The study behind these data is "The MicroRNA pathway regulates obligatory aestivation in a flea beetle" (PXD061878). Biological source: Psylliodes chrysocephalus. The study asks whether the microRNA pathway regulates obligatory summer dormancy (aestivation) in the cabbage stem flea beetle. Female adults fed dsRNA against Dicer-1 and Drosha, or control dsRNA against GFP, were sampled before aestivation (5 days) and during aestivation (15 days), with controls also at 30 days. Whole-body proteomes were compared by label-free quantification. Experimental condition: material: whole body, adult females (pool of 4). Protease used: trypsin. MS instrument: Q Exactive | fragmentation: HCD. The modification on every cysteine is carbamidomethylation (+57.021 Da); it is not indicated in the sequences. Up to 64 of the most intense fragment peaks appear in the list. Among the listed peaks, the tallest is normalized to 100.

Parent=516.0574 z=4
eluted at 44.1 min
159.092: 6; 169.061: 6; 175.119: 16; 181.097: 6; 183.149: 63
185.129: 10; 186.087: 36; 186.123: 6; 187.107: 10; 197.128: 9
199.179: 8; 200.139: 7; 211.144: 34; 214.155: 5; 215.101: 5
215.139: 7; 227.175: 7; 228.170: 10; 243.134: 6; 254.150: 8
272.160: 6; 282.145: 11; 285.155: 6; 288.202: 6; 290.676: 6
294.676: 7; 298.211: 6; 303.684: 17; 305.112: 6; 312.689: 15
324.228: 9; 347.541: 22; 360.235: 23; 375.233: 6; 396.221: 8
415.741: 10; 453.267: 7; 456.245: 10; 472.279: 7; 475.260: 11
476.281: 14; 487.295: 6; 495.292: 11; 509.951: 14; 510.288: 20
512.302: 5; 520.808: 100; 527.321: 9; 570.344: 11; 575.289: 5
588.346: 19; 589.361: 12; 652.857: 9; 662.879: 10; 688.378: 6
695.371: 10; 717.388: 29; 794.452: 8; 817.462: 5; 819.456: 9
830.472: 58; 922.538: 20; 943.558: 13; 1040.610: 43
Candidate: VKPTTPLGQVPILEIDGKR
Confidence: 99%
Mods: none
Molecular formula: C93H161N25O27
Precursor mass error: +0.5 ppm
Bonds covered: 13 of 18
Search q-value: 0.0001
From protein: glutathione transferase (PSYICH_LOCUS2702, A0A9P0CK29)
Location: 43-61
Order not shown by the fragments: V1-K2, P3-T5, G8-Q9, G17-K18
Labelled peaks: 159.092 -> y4+++, 175.119 -> y1, 186.087 -> internal GQ, 186.123 -> internal GK, 197.128 -> internal VP, 199.179 -> internal IL-CO, 211.144 -> b2-NH3, 215.139 -> internal LE-CO, 227.175 -> internal IL, 228.170 -> b2, 243.134 -> internal LE, 285.155 -> internal GQV, 294.676 -> y5++, 303.684 -> b6-H2O++, 312.689 -> b6++, 324.228 -> internal PIL, 347.541 -> y9+++, 360.235 -> y3, 396.221 -> internal PLGQ, 415.741 -> y7++, 453.267 -> internal PILE, 472.279 -> y8++, 475.260 -> y4, 495.292 -> internal PLGQV, 510.288 -> b5-NH3, 512.302 -> y14+++, 520.808 -> y9++, 527.321 -> b5, 570.344 -> y10++, 588.346 -> y5, 662.879 -> y12++, 717.388 -> y6, 830.472 -> y7, 922.538 -> b9, 943.558 -> y8, 1040.610 -> y9